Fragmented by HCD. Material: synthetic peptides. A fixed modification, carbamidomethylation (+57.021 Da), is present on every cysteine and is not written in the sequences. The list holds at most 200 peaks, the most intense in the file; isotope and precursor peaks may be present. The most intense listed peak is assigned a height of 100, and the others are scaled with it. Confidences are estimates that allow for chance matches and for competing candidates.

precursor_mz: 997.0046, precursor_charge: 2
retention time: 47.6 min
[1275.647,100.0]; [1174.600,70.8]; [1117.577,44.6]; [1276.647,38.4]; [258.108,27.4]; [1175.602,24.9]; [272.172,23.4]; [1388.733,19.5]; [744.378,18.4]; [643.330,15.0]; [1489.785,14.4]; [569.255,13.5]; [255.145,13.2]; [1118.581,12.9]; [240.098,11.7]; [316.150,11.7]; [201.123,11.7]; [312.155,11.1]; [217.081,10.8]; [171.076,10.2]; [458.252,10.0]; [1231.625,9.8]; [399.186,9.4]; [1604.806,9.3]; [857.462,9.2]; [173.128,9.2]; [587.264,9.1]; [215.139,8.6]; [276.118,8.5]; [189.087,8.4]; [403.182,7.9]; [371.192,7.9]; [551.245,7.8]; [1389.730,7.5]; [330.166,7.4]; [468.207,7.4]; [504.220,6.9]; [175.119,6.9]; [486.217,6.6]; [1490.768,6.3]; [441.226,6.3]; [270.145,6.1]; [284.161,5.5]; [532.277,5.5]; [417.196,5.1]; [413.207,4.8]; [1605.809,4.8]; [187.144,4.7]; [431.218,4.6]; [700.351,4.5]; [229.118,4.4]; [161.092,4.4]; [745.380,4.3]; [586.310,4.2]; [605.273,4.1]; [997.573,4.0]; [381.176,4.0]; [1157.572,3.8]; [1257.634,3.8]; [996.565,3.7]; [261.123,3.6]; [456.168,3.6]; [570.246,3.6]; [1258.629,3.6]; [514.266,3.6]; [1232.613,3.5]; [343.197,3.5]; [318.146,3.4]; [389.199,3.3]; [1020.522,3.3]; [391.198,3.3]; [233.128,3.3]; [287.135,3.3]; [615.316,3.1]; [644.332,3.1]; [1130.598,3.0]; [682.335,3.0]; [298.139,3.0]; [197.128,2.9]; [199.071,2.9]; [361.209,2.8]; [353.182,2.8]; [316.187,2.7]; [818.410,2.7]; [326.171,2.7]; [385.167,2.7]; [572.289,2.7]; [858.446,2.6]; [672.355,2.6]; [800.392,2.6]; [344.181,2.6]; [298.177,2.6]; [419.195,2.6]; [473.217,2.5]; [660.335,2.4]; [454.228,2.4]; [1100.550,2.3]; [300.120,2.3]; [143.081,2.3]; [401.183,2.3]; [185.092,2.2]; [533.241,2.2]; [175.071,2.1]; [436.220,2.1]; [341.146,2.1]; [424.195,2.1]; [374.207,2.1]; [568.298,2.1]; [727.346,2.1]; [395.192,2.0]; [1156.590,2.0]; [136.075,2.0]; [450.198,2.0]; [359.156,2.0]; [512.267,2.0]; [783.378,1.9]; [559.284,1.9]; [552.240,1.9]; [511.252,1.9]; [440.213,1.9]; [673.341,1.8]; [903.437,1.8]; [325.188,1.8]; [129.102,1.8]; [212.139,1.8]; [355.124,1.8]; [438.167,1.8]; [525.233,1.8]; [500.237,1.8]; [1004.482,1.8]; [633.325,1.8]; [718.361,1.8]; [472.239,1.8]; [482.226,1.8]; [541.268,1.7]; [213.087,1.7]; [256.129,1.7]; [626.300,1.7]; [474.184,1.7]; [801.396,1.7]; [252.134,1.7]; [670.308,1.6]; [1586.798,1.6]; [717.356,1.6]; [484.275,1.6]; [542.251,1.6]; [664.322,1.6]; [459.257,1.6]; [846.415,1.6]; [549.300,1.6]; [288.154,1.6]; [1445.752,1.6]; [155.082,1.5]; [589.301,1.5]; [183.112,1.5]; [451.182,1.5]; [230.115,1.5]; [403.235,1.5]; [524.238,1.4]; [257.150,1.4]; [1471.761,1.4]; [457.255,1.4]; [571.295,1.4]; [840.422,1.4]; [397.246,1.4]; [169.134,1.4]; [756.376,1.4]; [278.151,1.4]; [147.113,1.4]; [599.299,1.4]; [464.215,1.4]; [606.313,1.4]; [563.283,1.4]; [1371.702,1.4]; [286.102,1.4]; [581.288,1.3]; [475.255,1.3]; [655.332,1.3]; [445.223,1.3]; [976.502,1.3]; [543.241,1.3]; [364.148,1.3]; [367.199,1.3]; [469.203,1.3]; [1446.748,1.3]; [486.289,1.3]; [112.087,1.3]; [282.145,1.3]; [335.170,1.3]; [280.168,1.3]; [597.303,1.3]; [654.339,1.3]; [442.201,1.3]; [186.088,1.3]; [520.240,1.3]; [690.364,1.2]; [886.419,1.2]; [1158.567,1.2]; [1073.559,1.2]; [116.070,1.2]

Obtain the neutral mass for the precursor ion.
Applying (m/z − 1.00728) × 2 yields 1991.995 Da.

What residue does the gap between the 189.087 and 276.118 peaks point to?
The match is serine (S): gap 87.031, residue mass 87.032.

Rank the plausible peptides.
TSSLDTITGPYLTGQWPR [secure, 99%]

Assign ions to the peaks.
immonium R-NH3 = 112.09, immonium Y = 136.08, GP internal = 155.08, a2 = 161.09, b2-H2O = 171.08, SL-CO internal = 173.13, SS internal = 175.07, y1 = 175.12, SL-H2O internal = 183.11, GQ internal = 186.09, TI-CO internal = 187.14, b2 = 189.09, TI-H2O internal = 197.13, DT-H2O internal = 199.07, SL internal = 201.12, TI internal = 215.14, DT internal = 217.08, LD internal = 229.12, PY-CO internal = 233.13, y2-NH3 = 255.15, TGP internal = 256.13, b3-H2O = 258.11, PY internal = 261.12, SSL-H2O internal = 270.15, y2 = 272.17, b3 = 276.12, TGQ internal = 287.14, SSL internal = 288.15, SLD-H2O internal = 298.14, TIT-H2O internal = 298.18, LDT-H2O internal = 312.16, SLD internal = 316.15, TIT internal = 316.19, GPY internal = 318.15, LDT internal = 330.17, a4 = 361.21, b4-H2O = 371.19, PYL internal = 374.21, b4 = 389.20, SSLD internal = 403.18, SLDT internal = 417.20, TGPY internal = 419.20, y3-NH3 = 441.23, y3 = 458.25, y3 M+1 = 459.26, TGQW internal = 473.22, PYLT internal = 475.26, b5-H2O = 486.22, PYLTG internal = 532.28, y4-H2O = 568.30, y4 = 586.31, b6-H2O = 587.26, b6 = 605.27, y5-NH3 = 626.30, y5 = 643.33, y5 M+1 = 644.33, PYLTGQ internal = 660.34, a7 = 690.36, b7-H2O = 700.35, b7 = 718.36, y6-NH3 = 727.35, y6 = 744.38, y6 M+1 = 745.38, y7 = 857.46, y8 = 1020.52, y9-NH3 = 1100.55, y9 = 1117.58, y9 M+1 = 1118.58, y10-H2O = 1156.59, y10-NH3 = 1157.57, y10-NH3 M+1 = 1158.57, y10 = 1174.60, y10 M+1 = 1175.60, b12-H2O = 1231.63, y11-H2O = 1257.63, y11-H2O M+1 = 1258.63, y11 = 1275.65, y11 M+1 = 1276.65, y12-NH3 = 1371.70, y12 = 1388.73, y12 M+1 = 1389.73, y13-H2O = 1471.76, y13 = 1489.79, y14-H2O = 1586.80, y14 = 1604.81, y14 M+1 = 1605.81